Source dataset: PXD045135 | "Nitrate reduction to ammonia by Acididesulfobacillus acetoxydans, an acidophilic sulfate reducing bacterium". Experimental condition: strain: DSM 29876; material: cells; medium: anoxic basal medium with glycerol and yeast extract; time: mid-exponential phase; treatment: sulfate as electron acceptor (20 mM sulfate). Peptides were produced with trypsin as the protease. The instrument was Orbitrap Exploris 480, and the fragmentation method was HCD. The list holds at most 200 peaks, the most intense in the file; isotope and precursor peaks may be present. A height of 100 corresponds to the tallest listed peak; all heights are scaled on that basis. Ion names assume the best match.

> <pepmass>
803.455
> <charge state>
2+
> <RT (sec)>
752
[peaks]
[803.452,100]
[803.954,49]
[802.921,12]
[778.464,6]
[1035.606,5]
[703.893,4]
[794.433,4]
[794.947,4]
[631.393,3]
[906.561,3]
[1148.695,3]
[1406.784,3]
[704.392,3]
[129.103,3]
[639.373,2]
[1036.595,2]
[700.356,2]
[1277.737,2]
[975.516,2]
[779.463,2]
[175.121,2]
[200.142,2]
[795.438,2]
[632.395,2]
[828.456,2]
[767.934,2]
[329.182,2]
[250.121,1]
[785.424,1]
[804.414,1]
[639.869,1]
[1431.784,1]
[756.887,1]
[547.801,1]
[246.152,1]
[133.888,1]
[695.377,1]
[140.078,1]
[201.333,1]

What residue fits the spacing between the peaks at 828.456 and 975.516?
The gap amounts to 147.060; the matching residue is phenylalanine (F) at residue mass 147.068.

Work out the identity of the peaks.
y1 +R at 175.121, y6 at 631.393, y7 +F at 778.464, y8 +K at 906.561, y9 +E at 1035.606, y10 +L at 1148.695, y11 +E at 1277.737, y11++ at 639.373, y12 +E at 1406.784, y12++ at 703.893, y13++ +K at 767.934, b2 +AK at 200.142, b3 +E at 329.182, b6 +ELE at 700.356, b7 +K at 828.456, b8 +F at 975.516, b13 at 1431.784, y12-NH3++ at 695.377, precursor-NH3++ at 794.947, y6 13C at 632.395, y11++ 13C at 639.869, y12++ 13C at 704.392, y7 13C at 779.463

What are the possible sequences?
AKEELEKFGTGKLR (prob. 0.99)

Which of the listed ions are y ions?
y1, y6, y7, y8, y9, y10, y11, y12 and y13.

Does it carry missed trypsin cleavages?
3 missed, following K2, K7 and K12.

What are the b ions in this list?
b2, b3, b6, b7, b8 and b13.

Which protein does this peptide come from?
Probable nitronate monooxygenase (DEACI_0862, A0A8S0W9N1), residues 258 to 271.